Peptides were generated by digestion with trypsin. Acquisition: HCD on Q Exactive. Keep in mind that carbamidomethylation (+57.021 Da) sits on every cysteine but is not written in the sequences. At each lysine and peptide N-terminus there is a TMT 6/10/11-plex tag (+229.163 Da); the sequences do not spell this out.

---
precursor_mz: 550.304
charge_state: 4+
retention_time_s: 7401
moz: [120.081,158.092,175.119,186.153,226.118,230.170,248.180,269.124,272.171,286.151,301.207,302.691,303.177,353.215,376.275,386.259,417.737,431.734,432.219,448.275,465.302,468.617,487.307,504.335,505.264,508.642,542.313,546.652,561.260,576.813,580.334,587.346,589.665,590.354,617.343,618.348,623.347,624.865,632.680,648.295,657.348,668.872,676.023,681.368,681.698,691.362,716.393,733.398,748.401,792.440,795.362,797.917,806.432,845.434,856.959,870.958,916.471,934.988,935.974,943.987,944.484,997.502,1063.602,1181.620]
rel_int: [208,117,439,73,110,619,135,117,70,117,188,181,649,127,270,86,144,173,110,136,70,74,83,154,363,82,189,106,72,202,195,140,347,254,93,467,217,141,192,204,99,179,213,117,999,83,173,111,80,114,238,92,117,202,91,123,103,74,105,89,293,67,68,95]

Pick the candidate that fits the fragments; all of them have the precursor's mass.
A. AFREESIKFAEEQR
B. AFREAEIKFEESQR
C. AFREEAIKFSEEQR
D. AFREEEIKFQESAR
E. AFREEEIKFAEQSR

C, that is, AFREEAIKFSEEQR. Compare the matched b and y ions: 14 for A, 12 for B, 18 for C, 8 for D and 8 for E.

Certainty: very strong, 99%
Peak annotations:
immonium F 120.081
y1-NH3 158.092
y1 175.119
cleaved tag 230.170
y2-NH3 286.151
b1 301.207
b3 2+ 302.691
y2 303.177
b5 2+ 431.734
y3 432.219
b2 448.275
b8 3+ 468.617
b10 3+ 546.652
y4 561.260
y7 2+ 576.813
b3-NH3 587.346
b11 3+ 589.665
b12 3+ 632.680
y5 648.295
y9 2+ 668.872
b4-NH3 716.393
y10 2+ 733.398
y6 795.362
y11 2+ 797.917
b5-NH3 845.434
b6-NH3 916.471